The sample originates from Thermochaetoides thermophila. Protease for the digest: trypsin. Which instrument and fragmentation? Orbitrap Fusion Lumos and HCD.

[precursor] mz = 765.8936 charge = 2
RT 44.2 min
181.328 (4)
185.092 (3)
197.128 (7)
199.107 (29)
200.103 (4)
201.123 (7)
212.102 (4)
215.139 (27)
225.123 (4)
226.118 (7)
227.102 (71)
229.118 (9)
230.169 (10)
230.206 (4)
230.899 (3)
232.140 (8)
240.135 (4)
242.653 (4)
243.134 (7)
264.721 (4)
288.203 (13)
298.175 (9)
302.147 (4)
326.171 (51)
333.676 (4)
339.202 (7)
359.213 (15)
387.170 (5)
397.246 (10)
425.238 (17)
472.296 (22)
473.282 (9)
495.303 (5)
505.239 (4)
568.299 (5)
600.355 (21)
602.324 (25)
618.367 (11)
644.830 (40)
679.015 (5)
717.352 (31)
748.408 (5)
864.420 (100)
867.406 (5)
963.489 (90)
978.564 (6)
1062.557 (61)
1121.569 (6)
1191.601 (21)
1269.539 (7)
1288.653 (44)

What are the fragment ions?
int(PE-28) 199.107
int(EV-28) 201.123
a2 215.139
b2-18 225.123
int(PE) 227.102
int(EV) 229.118
y2 232.140
b2 243.134
int(PEV) 326.171
int(PEVV) 425.238
y4 473.282
b5 568.299
y5 602.324
y11^2+ 644.830
y6 717.352
y7 864.420
y8 963.489
y9 1062.557
y10 1191.601
y11 1288.653

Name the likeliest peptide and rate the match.
- ELPEVVFDEQLGR (very strong, 99%)

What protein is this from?
tRNA (guanine(26)-N(2))-dimethyltransferase (CTHT_0038300, G0S8J4, Chaetomium thermophilum), residues 655 to 667.

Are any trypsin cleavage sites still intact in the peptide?
None present.

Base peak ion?
m/z 864.420 is labelled y7, which refers to the last 7 residues (FDEQLGR), charge 1+.